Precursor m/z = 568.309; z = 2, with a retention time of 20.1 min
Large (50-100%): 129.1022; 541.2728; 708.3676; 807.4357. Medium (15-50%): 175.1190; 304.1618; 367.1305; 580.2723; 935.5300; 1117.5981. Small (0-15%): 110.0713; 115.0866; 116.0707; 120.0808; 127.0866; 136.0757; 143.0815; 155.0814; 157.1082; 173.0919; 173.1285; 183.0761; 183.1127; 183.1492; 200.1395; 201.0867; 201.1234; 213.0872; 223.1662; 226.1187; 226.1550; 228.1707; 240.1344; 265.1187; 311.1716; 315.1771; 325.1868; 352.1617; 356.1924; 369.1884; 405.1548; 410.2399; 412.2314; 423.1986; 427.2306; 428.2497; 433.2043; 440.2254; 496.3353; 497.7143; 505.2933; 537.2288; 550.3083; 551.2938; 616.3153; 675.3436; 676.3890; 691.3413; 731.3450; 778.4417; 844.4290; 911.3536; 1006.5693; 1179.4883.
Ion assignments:
mz,ion
120.0808,imm. F
157.1082,y1-H2O
173.0919,a2
175.1190,y1
183.0761,b2-H2O
201.0867,b2
304.1618,y2
311.1716,b3-H2O
410.2399,b4-H2O
428.2497,b4
433.2043,y3
580.2723,y4
691.3413,y5-NH3
708.3676,y5
807.4357,y6
935.5300,y7
1006.5693,y8
Call: EAKVKFEER
Chance of being right: 0.99
Molecular formula: C50H82N14O16; Bonds covered: 8 of 8; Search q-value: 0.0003; Organism: Homo sapiens

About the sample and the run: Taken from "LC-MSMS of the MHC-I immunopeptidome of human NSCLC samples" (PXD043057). In terms of species, the sample is from Homo sapiens. Sample details: material: lung tumor tissue; clinical group: non-small cell lung carcinoma; extract: MHC class I immunoprecipitation (W6/32), eluted peptides. Note that the peptides were measured with no protease digestion. Note that the instrument was orbitrap.